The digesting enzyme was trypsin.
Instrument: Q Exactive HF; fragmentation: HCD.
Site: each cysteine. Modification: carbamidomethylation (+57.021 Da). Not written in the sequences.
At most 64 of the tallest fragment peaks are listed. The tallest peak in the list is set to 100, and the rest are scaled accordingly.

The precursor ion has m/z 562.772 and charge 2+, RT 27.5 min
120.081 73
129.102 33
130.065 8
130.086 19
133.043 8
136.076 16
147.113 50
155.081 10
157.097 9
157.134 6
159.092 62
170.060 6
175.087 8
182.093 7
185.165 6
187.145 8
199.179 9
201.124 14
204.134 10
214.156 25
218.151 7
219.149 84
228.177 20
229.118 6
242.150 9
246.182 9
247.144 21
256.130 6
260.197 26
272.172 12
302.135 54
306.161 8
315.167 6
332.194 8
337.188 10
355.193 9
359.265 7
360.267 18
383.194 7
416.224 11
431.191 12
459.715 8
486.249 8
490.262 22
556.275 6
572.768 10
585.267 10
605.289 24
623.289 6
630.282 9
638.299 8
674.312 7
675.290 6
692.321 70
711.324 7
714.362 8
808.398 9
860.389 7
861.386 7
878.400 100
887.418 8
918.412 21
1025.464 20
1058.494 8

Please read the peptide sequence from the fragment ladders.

Precursor m/z 562.772 at 2+ works out to 1123.529 Da neutral mass.

The y series is read from the C-terminus and starts from water plus a proton (19.018):
y1 147.113: +128.095 = K
y2 204.134: +57.021 = G
y3 332.194: +128.060 = Q
y5 490.262: +158.068 = tentatively A + S, or G + T, order unknown
y6 605.289: +115.027 = D
y7 692.321: +87.032 = S
y8 878.400: +186.079 = W
y9 1025.464: +147.064 = F
Delta mass, final y ion to intact peptide (MH+): 99.07 = V

Partial sequence: VFWSD{158.068}QGK.

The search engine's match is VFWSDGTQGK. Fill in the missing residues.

158.068 = GT (calculated 158.069)
The whole peptide comes to 1123.530 Da, against 1123.529 measured.

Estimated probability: 99%
Peak identities:
mz,ion
120.081,immonium F
129.102,y1-H2O
130.086,y1-NH3
147.113,y1
159.092,immonium W
204.134,y2
219.149,a2
247.144,b2
315.167,y3-NH3
332.194,y3
431.191,y8-NH3++
490.262,y5
605.289,y6
674.312,y7-H2O
675.290,y7-NH3
692.321,y7
860.389,y8-H2O
861.386,y8-H2O isotope
878.400,y8
1025.464,y9